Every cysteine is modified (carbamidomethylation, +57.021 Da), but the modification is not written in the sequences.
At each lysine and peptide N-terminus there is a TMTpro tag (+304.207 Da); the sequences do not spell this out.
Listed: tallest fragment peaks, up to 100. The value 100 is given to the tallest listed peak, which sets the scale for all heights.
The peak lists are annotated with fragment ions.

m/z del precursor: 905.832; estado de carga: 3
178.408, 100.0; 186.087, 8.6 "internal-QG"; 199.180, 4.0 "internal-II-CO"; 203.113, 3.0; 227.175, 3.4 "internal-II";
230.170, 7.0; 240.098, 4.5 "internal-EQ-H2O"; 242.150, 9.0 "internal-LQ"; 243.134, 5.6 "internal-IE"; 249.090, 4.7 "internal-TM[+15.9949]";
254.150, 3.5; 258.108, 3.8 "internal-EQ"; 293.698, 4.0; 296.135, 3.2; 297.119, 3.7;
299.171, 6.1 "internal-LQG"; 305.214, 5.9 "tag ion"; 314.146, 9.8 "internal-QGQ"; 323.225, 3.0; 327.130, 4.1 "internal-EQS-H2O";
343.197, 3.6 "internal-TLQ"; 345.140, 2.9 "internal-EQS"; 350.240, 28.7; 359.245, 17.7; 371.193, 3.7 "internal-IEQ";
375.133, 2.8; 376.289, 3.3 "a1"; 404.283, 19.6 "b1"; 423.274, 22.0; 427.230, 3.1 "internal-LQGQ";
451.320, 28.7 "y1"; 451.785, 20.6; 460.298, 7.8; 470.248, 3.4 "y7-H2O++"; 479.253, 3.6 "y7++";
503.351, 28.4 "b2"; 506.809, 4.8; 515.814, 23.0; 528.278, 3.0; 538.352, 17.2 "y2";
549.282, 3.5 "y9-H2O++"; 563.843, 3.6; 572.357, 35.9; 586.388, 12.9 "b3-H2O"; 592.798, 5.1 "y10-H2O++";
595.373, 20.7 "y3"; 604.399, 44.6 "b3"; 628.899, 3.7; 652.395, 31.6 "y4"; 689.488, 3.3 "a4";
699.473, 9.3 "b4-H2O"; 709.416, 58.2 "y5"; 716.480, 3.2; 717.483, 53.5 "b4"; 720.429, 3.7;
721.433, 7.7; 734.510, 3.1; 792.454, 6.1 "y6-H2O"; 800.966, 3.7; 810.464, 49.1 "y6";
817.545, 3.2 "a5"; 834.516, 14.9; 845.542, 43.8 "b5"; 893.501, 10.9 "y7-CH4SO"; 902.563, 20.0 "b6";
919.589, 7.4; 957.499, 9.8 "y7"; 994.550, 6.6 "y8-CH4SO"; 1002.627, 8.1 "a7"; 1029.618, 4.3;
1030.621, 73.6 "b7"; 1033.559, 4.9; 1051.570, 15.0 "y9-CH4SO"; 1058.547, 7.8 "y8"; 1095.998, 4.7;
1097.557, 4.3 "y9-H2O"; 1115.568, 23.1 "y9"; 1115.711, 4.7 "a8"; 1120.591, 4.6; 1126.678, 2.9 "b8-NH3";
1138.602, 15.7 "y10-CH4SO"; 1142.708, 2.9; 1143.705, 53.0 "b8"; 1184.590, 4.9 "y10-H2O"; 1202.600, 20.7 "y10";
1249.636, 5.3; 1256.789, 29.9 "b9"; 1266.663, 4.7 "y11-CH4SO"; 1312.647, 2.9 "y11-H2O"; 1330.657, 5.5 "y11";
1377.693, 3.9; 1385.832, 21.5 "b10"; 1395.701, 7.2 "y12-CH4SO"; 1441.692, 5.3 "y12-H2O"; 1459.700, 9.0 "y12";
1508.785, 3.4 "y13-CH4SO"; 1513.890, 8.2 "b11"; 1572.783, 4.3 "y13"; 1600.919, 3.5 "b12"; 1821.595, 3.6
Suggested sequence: VVTLQGQIIEQSGTM[+15.9949]TGGGSK, 0.99
Calculated monoisotopic mass: 2714.4770 Da; Matched intensity: 71%; Protein match: Structural maintenance of chromosomes protein 4 (SMC4, Q9NTJ3)

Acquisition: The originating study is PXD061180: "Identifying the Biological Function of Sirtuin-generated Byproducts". organism=Homo sapiens. Sample details: strain: HCT116; material: cell lysate; extract: soluble fraction after 48-58 °C heat gradient; multiplexed treatments: water control, O-acetyl-ADP-ribose, ADP-ribose, nicotinamide, NAD, AMP (1 mM each). For digestion, trypsin was used. Mass spectrometer: Orbitrap Fusion Lumos. Fragmentation method: HCD.